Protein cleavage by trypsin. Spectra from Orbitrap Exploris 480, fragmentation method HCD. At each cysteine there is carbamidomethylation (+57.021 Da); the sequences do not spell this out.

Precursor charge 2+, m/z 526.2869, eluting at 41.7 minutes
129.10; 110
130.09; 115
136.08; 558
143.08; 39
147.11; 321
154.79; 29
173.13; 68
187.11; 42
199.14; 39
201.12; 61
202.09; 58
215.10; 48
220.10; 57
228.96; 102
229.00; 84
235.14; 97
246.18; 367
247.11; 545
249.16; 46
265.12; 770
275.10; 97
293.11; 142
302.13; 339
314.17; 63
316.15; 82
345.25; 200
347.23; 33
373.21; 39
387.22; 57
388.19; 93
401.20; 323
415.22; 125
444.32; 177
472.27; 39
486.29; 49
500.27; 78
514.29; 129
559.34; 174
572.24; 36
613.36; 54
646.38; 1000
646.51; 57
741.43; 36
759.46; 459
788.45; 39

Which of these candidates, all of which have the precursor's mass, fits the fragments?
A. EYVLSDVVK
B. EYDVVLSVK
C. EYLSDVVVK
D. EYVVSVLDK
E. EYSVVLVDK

C fits best. Compare the matched b and y ions: 5 for A, 4 for B, 8 for C, 3 for D and 3 for E.

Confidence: confident, 99%
Annotated peaks: {"646.38": "y6", "265.12": "a2", "136.08": "Y immonium", "759.46": "y7", "246.18": "y2", "302.13": "internal SDV", "401.20": "internal SDVV", "147.11": "y1", "345.25": "y3", "444.32": "y4", "559.34": "y5", "293.11": "b2", "415.22": "internal LSDV", "130.09": "y1-17", "129.10": "y1-18", "275.10": "b2-18", "388.19": "b3-18", "316.15": "internal LSD", "173.13": "internal LS-28", "314.17": "internal DVV", "201.12": "internal LS", "215.10": "internal DV", "187.11": "internal DV-28", "199.14": "internal VV"}